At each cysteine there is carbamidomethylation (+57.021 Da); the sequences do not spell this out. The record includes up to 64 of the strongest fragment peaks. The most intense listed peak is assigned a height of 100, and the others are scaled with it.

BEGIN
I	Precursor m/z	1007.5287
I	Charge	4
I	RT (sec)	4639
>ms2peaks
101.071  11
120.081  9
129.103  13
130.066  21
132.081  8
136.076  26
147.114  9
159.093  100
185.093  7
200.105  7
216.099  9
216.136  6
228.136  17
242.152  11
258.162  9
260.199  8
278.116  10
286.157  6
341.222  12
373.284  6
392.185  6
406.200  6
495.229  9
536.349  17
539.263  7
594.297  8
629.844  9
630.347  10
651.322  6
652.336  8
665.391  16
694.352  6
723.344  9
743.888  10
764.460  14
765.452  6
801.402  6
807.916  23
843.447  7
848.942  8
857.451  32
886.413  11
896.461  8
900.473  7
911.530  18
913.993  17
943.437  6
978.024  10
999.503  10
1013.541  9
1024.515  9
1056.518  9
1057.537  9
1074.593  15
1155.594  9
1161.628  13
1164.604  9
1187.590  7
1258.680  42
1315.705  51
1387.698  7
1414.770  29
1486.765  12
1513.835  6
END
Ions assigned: immonium Q = 101.071 | immonium F = 120.081 | y1-H2O = 129.103 | immonium Y = 136.076 | y1 = 147.114 | immonium W = 159.093 | int. PS = 185.093 | int. QA = 200.105 | int. SQ = 216.099 | int. SK = 216.136 | int. VQ = 228.136 | int. IQ = 242.152 | int. WV-CO = 258.162 | y2 = 260.199 | b2 = 278.116 | int. WV = 286.157 | int. LVQ = 341.222 | y3 = 373.284 | int. VEY = 392.185 | int. EYL = 406.200 | int. PSYF = 495.229 | y4 = 536.349 | b10²⁺ = 594.297 | y10²⁺ = 629.844 | y10²⁺ 13C = 630.347 | y5 = 665.391 | b12²⁺ = 694.352 | int. PSYFVE = 723.344 | b13²⁺ = 743.888 | y6 = 764.460 | b14²⁺ = 807.916 | b15-NH3²⁺ = 848.942 | b15²⁺ = 857.451 | b8 = 896.461 | y7 = 911.530 | b16²⁺ = 913.993 | b17²⁺ = 978.024 | b18²⁺ = 1013.541 | b9 = 1024.515 | y8 = 1074.593 | b21-H2O²⁺ = 1155.594 | y9 = 1161.628 | b21²⁺ = 1164.604 | y10 = 1258.680 | y11 = 1315.705 | b12 = 1387.698 | y12 = 1414.770 | b13 = 1486.765 | y13 = 1513.835
Proposed peptides: {"YNSKSTSKQYSLVQVIQASSQWVVGPSYFVEYLIK": 0.99}
Mods: none; Calculated mass: 4026.0779 Da; Precursor error: +1.9 ppm; Bonds covered: 25 of 34; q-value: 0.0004; From protein: Fetuin-B (FETUB, A0A6J2CI66); Location: 175-209; Taxon: Zalophus californianus; Observed mass: 4026.086 Da

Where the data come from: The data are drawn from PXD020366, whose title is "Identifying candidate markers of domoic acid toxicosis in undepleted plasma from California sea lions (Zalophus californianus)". In terms of species, the sample is from Zalophus californianus. Conditions of this sample: material: plasma, undepleted. The protein sample was treated with trypsin for digestion. Which instrument? Orbitrap Fusion Lumos.